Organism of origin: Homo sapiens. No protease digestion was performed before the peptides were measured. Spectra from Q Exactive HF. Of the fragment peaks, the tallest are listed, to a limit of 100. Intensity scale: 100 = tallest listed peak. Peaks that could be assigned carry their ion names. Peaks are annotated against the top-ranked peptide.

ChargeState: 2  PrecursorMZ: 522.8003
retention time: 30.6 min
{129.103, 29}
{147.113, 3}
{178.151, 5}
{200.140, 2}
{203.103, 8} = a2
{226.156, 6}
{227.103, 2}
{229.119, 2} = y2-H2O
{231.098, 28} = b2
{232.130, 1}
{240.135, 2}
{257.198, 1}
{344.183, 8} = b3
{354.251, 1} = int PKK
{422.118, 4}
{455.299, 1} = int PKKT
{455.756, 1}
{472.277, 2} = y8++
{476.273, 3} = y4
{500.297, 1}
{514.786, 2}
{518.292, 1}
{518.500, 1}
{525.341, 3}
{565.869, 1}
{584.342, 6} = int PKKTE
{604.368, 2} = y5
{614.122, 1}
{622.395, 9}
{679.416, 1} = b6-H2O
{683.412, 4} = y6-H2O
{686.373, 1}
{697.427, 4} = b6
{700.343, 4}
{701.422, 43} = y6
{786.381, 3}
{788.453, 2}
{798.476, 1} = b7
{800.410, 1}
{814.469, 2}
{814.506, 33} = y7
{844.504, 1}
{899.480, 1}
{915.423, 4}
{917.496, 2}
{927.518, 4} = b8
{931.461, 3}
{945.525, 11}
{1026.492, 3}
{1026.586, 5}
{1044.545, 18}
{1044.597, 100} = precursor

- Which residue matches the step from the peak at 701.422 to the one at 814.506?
  Subtraction gives 113.084, which matches the residue mass of leucine or isoleucine (L/I) (113.084).

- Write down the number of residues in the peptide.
  The peptide has 9 residues.

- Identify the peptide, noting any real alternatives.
  TELPKKTEV (prob. 0.99)

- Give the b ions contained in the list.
  b2, b3, b6, b7 and b8.

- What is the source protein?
  Chromodomain-helicase-DNA-binding protein 1-like (CHD1L, Q86WJ1), residues 268 to 276.

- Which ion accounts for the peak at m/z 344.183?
  m/z 344.183 is identified as b3, representing the first 3 residues (TEL), charge 1+.

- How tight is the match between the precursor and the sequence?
  Theoretical m/z = 522.8004, thus error = -0.2 ppm.